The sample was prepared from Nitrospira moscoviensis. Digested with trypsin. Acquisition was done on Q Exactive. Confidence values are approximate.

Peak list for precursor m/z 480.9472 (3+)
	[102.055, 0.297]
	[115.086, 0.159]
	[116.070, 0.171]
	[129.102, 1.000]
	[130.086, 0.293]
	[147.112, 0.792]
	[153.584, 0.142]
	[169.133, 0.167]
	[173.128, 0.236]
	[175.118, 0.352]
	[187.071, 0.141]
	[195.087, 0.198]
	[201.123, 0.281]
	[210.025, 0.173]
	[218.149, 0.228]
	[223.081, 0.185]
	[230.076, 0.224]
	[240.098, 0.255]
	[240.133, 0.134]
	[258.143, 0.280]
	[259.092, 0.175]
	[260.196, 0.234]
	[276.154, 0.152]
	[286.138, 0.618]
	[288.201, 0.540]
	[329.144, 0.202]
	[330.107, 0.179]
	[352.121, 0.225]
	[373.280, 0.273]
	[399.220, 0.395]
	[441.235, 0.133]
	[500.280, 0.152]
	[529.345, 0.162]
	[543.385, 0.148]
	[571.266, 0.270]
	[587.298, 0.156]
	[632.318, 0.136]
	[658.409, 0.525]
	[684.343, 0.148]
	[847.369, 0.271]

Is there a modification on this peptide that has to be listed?
No.

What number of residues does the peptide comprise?
Its length is 13 residues.

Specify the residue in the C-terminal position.
Lysine (K)

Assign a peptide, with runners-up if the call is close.
LSKEEPVDAVLIK
Confidence in the match: 0.99

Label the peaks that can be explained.
102.055 (immonium E); 129.102 (y1-H2O); 130.086 (y1-NH3); 147.112 (y1); 173.128 (a2); 201.123 (b2); 260.196 (y2); 286.138 (int. VDA); 373.280 (y3); 399.220 (int. DAVL); 441.235 (b4-NH3); 543.385 (y5); 587.298 (b5); 658.409 (y6)

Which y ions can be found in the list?
y1, y2, y3, y5 and y6.

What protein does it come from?
Corrinoid adenosyltransferase (yvqK, A0A0K2GBC6), residues 150 to 162.

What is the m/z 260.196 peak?
For m/z 260.196, the assignment is y2: the last 2 residues (IK), charge 1+.